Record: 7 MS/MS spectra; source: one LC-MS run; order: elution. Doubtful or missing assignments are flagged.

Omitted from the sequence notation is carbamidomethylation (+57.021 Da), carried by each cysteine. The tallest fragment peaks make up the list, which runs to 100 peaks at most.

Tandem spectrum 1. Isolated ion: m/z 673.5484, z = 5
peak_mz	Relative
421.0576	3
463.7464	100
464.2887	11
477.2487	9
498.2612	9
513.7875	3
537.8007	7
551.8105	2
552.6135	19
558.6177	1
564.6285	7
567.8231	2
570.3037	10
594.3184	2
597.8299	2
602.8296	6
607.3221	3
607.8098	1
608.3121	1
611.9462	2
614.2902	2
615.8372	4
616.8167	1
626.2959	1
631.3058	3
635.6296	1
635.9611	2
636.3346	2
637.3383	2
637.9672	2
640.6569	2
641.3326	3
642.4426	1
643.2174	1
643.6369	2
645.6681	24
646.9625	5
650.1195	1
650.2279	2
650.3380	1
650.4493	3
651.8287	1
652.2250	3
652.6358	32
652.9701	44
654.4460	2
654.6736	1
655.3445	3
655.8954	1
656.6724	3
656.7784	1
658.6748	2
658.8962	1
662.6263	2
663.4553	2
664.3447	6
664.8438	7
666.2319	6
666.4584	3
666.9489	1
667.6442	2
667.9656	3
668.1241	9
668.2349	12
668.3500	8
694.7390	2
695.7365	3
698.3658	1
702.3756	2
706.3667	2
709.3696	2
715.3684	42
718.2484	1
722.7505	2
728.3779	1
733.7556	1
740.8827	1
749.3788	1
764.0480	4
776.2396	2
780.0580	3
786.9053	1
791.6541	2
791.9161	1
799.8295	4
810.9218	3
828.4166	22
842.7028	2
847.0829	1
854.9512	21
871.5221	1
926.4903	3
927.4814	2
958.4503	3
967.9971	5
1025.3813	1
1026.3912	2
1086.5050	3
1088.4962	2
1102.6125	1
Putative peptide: no reliable match
Measured neutral mass: 3362.706 Da

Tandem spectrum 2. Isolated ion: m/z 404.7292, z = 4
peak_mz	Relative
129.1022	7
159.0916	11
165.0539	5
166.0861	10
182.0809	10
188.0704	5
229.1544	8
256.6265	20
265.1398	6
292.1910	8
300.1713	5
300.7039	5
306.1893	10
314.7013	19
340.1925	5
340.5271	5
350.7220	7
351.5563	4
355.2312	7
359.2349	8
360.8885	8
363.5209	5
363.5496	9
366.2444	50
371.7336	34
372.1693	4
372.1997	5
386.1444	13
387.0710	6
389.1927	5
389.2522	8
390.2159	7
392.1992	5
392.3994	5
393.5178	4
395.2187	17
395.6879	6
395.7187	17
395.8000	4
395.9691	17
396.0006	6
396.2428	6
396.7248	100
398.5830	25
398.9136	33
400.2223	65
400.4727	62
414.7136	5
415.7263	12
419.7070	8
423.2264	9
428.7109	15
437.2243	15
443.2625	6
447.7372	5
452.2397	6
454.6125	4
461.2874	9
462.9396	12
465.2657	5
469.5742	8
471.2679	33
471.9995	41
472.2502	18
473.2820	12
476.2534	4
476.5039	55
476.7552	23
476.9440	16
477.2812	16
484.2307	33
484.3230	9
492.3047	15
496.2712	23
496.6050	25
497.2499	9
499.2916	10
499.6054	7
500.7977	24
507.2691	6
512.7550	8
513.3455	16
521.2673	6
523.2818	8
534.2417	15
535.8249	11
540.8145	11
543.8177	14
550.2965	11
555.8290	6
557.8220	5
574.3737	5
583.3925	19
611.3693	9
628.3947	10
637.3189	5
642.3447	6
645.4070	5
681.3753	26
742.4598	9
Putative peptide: KERDGSSIPAIKKW selected as M+1
Reliability: good
Runners-up: none in contention
Share of listed intensity explained: 25%
From protein: Histone H1 (ch1, Q39576)
Measured neutral mass: 1614.888 Da (M+1 peak)
Labelled peaks: 461.2874 y3, 574.3737 y4, 645.4070 y5, 742.4598 y6, 371.7336 y6++, 543.8177 y10++, 340.1925 y12++++, 496.2712 y13+++, 265.1398 b4++, 437.2243 b8++, 521.2673 b10++, 256.6265 b4-NH3++, 372.1693 b7-NH3++, 428.7109 b8-NH3++, 512.7550 b10-NH3++, 400.2223 precursor-NH3++++, 159.0916 imm(W), 400.4727 precursor-NH3++++ isotope, 496.6050 y13+++ isotope

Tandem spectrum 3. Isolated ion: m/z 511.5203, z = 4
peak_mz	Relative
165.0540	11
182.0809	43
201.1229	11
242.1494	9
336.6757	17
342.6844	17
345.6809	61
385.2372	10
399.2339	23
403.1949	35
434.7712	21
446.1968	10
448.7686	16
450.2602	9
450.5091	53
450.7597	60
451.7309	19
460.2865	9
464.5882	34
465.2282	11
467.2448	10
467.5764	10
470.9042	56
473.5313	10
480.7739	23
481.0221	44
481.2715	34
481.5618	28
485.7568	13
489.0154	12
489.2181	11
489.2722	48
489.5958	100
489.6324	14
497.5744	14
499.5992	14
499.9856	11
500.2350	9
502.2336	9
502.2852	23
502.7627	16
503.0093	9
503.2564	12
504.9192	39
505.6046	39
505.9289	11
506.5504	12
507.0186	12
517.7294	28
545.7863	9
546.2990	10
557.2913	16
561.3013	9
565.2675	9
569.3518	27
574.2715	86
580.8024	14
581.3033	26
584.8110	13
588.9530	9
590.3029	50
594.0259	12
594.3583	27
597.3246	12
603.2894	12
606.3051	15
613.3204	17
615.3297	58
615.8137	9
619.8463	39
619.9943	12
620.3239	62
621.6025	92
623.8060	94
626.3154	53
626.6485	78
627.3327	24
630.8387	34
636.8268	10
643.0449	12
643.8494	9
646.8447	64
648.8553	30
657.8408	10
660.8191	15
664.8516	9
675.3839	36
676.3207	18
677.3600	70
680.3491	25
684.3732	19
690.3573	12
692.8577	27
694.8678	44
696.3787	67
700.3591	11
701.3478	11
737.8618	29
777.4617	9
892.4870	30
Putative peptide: NARVKDIVLNDDGSVKHY
Reliability: firm
Runners-up: none in contention
Share of listed intensity explained: 27%
From protein: Phytoene dehydrogenase (PDS, Q6J213)
Measured neutral mass: 2042.052 Da
Peptide ends: one end was not made by the enzyme
Labelled peaks: 182.0809 y1, 546.2990 y4, 690.3573 y6, 345.6809 y6++, 403.1949 y7++, 517.7294 y9++, 574.2715 y10++, 623.8060 y11++, 680.3491 y12++, 737.8618 y13++, 619.9943 y16+++, 569.3518 b5, 684.3732 b6, 399.2339 b7++, 448.7686 b8++, 619.8463 b11++, 677.3600 b12++, 615.3297 y5-H2O, 336.6757 y6-H2O++, 565.2675 y10-H2O++, 507.0186 precursor-H2O++++

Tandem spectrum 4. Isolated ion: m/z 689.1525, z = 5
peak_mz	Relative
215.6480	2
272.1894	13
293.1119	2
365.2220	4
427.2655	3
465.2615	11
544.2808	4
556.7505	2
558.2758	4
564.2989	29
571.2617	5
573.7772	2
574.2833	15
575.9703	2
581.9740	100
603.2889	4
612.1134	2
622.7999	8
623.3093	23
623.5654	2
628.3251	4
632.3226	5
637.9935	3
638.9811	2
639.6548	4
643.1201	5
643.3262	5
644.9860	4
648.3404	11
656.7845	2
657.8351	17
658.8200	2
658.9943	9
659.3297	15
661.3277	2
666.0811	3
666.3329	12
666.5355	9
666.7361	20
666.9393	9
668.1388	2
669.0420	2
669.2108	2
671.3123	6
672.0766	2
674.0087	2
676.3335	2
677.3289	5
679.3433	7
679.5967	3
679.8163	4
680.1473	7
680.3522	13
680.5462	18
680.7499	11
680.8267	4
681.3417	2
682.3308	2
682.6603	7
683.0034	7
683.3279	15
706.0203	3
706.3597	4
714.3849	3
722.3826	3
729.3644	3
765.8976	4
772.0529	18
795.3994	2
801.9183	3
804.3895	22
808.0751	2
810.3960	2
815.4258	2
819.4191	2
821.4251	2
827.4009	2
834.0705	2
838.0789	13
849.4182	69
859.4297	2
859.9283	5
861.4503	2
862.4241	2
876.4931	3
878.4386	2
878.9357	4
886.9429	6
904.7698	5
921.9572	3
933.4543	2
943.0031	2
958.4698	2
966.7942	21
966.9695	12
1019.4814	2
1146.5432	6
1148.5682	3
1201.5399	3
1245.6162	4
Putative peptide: TVRRAAATNADGAAGAGADGRSGVSAAEAEADRRVL selected as M+1
Reliability: good
Runners-up: none in contention
Share of listed intensity explained: 40%
From protein: glutathione gamma-glutamylcysteinyltransferase (CHLRE_07g319500v5, A0A2K3DIY5)
Measured neutral mass: 3440.726 Da (M+1 peak)
Labelled peaks: 272.1894 y4++, 365.2220 y6++, 465.2615 y8++, 722.3826 y14++, 765.8976 y15++, 581.9740 y17+++, 729.3644 y23+++, 772.0529 y25+++, 810.3960 y26+++, 834.0705 y27+++, 564.2989 b11++, 628.3251 b13++, 849.4182 b19++, 838.0789 b28+++, 904.7698 b30+++, 966.7942 b32+++, 1148.5682 y25-H2O++

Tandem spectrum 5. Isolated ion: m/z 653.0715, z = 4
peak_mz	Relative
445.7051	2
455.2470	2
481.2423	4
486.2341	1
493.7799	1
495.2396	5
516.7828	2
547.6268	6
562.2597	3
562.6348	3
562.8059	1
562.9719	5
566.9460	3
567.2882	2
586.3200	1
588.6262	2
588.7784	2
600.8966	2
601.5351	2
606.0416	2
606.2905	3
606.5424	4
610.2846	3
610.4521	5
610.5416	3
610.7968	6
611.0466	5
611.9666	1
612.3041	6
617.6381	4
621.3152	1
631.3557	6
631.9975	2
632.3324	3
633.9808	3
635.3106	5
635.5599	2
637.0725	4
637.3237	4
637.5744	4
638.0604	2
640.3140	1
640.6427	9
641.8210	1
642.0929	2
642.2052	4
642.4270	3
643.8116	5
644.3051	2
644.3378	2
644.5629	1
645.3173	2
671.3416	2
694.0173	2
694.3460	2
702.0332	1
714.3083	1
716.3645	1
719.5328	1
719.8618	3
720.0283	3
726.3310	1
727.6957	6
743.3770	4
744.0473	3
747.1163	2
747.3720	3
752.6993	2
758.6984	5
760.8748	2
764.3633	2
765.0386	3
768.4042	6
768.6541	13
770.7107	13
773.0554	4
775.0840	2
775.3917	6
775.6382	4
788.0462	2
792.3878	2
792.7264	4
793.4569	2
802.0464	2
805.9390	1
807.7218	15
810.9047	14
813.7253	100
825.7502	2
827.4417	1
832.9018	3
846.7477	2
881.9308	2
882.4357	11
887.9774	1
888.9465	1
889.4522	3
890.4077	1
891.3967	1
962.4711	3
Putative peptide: AVEETRM(ox)GVAEDKVVKNHFASEF
Reliability: firm
Runners-up: none in contention
Share of listed intensity explained: 46%
Measured neutral mass: 2608.257 Da
Peptide ends: one end was not made by the enzyme
Labelled peaks: 775.3917 y13++, 810.9047 y14++, 888.9465 y16++, 962.4711 y17++, 694.0173 y18+++, 727.6957 y19+++, 770.7107 y20+++, 813.7253 y21+++, 610.5416 y21++++, 846.7477 y22+++, 635.3106 y22++++, 890.4077 b8, 445.7051 b8++, 495.2396 b9++, 743.3770 b20+++, 486.2341 b9-H2O++, 637.0725 precursor-CH4SO++++, 610.7968 y21++++ isotope, 611.0466 y21++++ 2nd isotope, 635.5599 y22++++ isotope, 637.3237 precursor-CH4SO++++ isotope, 637.5744 precursor-CH4SO++++ 2nd isotope, 694.3460 y18+++ isotope, 889.4522 y16++ isotope

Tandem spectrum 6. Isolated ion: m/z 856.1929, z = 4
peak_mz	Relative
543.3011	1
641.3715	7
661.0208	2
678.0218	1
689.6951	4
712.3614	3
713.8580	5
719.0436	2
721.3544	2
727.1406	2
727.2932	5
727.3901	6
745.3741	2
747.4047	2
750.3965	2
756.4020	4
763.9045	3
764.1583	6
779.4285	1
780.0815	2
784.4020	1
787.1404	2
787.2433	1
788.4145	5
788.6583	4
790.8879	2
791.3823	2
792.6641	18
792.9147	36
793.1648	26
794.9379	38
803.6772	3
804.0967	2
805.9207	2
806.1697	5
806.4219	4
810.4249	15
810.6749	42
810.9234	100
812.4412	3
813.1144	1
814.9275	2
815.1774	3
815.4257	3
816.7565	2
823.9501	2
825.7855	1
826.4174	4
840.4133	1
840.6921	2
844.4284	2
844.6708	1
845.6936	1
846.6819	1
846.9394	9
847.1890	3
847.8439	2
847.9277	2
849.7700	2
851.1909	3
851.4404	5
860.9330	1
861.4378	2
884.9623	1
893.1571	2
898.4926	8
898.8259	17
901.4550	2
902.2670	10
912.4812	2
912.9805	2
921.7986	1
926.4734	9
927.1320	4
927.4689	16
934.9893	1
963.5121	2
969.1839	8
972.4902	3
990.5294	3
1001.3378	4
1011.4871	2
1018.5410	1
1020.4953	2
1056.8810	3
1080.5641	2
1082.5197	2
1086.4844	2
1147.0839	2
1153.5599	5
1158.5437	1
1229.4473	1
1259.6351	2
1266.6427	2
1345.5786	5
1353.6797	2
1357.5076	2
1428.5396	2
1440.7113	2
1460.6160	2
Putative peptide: KIQRDMAERGHSLESIKSSIAARKPDFDAY selected as M+2
Reliability: good
Runners-up: none in contention
Share of listed intensity explained: 22%
From protein: Phosphoribulokinase, chloroplastic (PRKA, P19824)
Measured neutral mass: 3420.742 Da (M+2 peak)
Labelled peaks: 727.2932 y6, 1011.4871 y8, 1082.5197 y9, 1153.5599 y10, 1266.6427 y11, 1353.6797 y12, 1440.7113 y13, 884.9623 y16++, 816.7565 y22+++, 927.1320 y25+++, 641.3715 b5, 972.4902 b8, 826.4174 b14++, 926.4734 b16++, 990.5294 b17++, 689.6951 b18+++, 756.4020 b20+++, 780.0815 b21+++, 898.4926 b24+++, 969.1839 b26+++, 860.9330 b15-H2O++, 851.1909 precursor-H2O++++, 851.4404 precursor-NH3++++, 861.4378 b15-H2O++ isotope, 898.8259 b24+++ isotope, 927.4689 y25+++ isotope

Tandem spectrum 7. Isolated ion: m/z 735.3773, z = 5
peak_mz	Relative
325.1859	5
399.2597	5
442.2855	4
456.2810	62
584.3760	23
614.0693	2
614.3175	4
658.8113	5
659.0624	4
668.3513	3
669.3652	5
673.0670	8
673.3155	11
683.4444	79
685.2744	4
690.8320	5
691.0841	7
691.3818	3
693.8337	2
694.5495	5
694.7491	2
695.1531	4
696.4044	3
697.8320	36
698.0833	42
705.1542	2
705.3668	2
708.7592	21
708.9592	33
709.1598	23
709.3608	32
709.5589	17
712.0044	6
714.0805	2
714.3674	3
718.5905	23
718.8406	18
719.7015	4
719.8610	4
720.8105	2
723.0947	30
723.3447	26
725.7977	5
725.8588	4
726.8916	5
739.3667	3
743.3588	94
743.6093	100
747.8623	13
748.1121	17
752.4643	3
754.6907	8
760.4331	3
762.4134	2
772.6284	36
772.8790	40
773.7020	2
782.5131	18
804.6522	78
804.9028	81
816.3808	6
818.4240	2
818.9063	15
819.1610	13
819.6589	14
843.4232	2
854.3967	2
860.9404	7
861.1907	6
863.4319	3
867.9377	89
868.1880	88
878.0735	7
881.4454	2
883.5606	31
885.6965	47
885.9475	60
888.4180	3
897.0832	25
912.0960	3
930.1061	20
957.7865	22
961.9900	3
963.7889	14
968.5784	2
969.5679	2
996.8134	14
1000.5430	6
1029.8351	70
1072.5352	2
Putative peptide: DDSDGSDGRDVSRKAALTTSVQGQGGAGVTVVKGPVAL selected as M+2
Reliability: good
Runners-up: none in contention
Share of listed intensity explained: 24%
From protein: VWFA domain-containing protein (CHLRE_09g401900v5, A0A2K3DCR6)
Measured neutral mass: 3671.850 Da (M+2 peak)
Labelled peaks: 399.2597 y4, 456.2810 y5, 584.3760 y6, 683.4444 y7, 782.5131 y8, 883.5606 y9, 442.2855 y9++, 712.0044 b21+++, 754.6907 b22+++, 773.7020 b23+++, 816.3808 b24+++, 854.3967 b26+++, 878.0735 b27+++, 897.0832 b28+++, 930.1061 b29+++, 963.7889 b30+++, 996.8134 b31+++, 1029.8351 b32+++, 1072.5352 b33+++, 696.4044 y16-H2O++, 760.4331 y17-H2O++, 325.1859 internal GPVA

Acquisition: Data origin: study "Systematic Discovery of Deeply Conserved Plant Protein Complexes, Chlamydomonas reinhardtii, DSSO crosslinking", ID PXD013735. Sample: Chlamydomonas reinhardtii. Conditions of this sample: run type: fraction series; strain: UTEX 90; material: whole-cell native extract; treatment: DSSO crosslinking (0.5 mM, 1 hour); extract: size exclusion chromatography fraction of native extract; fraction: SEC fraction 19. Proteins were proteolysed with chymotrypsin. The peptide ions were fragmented by CID; the mass spectrometer was Orbitrap Fusion Lumos.